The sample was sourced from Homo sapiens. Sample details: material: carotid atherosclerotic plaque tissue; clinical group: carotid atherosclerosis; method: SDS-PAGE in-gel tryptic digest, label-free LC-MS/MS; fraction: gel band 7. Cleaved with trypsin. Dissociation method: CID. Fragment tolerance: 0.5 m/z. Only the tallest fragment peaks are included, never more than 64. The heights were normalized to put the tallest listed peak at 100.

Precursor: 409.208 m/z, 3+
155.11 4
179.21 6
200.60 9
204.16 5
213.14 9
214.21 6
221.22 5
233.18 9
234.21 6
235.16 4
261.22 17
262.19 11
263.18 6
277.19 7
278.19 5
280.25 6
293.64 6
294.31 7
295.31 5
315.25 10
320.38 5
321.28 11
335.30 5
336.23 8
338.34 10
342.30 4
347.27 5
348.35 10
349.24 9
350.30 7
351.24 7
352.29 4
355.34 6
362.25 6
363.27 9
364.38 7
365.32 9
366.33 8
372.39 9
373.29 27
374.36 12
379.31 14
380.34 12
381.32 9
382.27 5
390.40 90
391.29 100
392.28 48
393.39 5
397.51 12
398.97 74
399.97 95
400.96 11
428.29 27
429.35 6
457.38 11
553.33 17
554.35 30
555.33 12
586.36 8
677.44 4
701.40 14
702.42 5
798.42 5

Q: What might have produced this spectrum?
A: {"ISNIPDEYFK": "very high"}

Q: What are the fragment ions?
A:
399.97 → y6++
428.29 → b4+
701.40 → y5+
457.38 → y3+
315.25 → b3+
586.36 → y4+
351.24 → y5++
294.31 → y2+
277.19 → y2-NH3+
429.35 → b4+ M+1
798.42 → y6+
702.42 → y5+ M+1

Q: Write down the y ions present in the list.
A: y2, y3, y4, y5 and y6.